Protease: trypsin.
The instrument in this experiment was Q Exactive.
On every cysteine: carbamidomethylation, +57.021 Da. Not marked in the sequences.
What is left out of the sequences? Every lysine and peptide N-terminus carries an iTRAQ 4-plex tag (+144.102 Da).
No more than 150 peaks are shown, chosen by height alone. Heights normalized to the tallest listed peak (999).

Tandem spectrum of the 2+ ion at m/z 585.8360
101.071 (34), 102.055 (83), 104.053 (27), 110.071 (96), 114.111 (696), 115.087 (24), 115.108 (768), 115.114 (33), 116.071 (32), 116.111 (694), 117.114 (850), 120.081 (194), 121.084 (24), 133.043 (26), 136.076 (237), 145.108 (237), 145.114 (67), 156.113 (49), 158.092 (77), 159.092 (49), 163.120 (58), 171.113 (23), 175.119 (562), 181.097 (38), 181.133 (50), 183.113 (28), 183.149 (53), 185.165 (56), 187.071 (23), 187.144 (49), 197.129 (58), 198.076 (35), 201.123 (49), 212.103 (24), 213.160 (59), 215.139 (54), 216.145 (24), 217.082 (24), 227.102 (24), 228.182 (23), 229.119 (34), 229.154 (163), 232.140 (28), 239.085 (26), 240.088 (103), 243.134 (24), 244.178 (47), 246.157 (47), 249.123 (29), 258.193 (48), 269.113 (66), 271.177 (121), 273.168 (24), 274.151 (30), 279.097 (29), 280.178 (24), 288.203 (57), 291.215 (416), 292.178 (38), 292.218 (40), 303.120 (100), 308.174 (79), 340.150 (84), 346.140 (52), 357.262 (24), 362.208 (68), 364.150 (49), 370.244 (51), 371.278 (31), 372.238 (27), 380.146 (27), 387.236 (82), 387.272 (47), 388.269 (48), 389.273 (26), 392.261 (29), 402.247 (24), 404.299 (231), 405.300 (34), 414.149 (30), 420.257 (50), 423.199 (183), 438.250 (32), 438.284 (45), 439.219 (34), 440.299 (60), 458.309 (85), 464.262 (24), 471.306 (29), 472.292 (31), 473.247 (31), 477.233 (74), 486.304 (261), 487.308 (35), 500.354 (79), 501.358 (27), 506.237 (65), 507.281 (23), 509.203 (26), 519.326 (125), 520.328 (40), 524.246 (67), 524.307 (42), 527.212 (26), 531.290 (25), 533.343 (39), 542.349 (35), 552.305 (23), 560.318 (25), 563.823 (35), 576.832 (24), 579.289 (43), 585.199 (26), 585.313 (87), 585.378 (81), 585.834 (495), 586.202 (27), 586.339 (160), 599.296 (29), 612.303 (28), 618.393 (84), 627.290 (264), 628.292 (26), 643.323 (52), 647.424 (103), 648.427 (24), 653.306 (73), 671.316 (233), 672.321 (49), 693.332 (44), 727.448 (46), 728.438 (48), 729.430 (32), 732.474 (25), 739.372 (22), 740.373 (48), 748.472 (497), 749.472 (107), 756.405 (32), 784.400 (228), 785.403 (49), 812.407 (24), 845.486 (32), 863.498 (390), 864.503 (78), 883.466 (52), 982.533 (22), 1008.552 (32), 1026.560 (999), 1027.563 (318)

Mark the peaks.
114.111 is reporter ion, 115.108 is reporter ion, 115.114 is reporter ion, 116.111 is reporter ion, 117.114 is reporter ion, 120.081 is immonium F, 121.084 is immonium F 13C, 136.076 is immonium Y, 145.108 is cleaved tag, 158.092 is y1-NH3, 175.119 is y1, 271.177 is y2-NH3, 280.178 is a1, 288.203 is y2, 308.174 is b1, 346.140 is DTF-H2O internal, 362.208 is TFL internal, 364.150 is DTF internal, 370.244 is y3-NH3, 387.272 is y3, 423.199 is b2, 477.233 is DTFL internal, 500.354 is y4, 501.358 is y4 13C, 506.237 is b3-H2O, 524.246 is b3, 576.832 is prec-H2O^2, 585.834 is prec^2, 586.339 is prec^2 13C, 643.323 is a4, 647.424 is y5, 648.427 is y5 13C, 653.306 is b4-H2O, 671.316 is b4, 672.321 is b4 13C, 748.472 is y6, 749.472 is y6 13C, 756.405 is a5, 784.400 is b5, 785.403 is b5 13C, 845.486 is y7-H2O, 863.498 is y7, 864.503 is y7 13C, 883.466 is b6

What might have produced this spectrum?
1. YDTFLVIR: 0.99

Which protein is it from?
VIP36-like protein (Lman2l, P59481), residues 208 to 215.

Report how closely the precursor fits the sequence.
The calculated m/z is 585.8356, so the error is +0.7 ppm.